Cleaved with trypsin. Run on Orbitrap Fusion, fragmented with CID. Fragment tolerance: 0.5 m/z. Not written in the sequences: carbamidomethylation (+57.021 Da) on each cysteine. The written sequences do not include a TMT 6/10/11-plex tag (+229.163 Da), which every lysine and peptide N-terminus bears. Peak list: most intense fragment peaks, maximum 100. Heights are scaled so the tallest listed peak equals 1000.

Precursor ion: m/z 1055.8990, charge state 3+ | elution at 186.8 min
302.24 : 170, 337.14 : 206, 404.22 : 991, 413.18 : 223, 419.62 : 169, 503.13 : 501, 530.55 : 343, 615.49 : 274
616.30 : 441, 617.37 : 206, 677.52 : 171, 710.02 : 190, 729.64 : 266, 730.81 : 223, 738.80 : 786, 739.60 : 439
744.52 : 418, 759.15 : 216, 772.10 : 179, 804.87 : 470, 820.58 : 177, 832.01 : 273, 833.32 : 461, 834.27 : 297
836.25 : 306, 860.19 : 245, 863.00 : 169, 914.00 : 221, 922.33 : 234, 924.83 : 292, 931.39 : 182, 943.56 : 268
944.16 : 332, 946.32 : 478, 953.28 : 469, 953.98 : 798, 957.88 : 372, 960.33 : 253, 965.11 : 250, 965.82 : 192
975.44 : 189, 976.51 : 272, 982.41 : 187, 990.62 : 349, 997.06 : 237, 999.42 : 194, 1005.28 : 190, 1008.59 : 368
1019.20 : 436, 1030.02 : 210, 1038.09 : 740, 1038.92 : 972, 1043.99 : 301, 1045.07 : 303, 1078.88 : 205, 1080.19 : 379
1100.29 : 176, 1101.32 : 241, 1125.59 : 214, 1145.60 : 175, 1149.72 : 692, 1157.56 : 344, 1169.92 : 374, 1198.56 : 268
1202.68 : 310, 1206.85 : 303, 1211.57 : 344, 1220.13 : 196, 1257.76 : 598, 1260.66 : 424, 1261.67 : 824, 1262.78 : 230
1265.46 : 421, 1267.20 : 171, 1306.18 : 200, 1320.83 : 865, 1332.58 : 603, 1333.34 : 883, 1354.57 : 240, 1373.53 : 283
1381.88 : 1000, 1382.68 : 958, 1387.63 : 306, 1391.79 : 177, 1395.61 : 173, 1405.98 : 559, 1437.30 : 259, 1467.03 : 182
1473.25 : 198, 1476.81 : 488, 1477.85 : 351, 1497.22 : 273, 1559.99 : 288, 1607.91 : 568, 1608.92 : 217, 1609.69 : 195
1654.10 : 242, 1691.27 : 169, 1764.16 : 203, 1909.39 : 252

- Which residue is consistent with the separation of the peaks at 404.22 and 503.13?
  The gap equals 98.91 and corresponds to valine (V), which has a residue mass of 99.07.

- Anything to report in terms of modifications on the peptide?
  No, there is none to report.

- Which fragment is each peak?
  404.22 y3+, 503.13 y4+, 616.30 y5+, 744.52 y6+, 943.56 y8+, 1257.76 y11+, 1260.66 y23++, 931.39 b7+, 1206.85 b9+, 1476.81 b12+, 1607.91 b13+, 804.87 b13++, 1211.57 b21++, 1332.58 b23++, 1381.88 b24++, 1125.59 y10-H2O+, 1202.68 b21-H2O++, 617.37 y5+ 13C, 1477.85 b12+ 13C, 1608.92 b13+ 13C

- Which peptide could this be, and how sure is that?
  LTSDLATFQAQAMSTINSLQAQLVQTR
Match confidence: confident

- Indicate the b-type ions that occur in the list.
  b7, b9, b12, b13, b21, b23 and b24.

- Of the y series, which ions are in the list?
  y3, y4, y5, y6, y8, y11 and y23.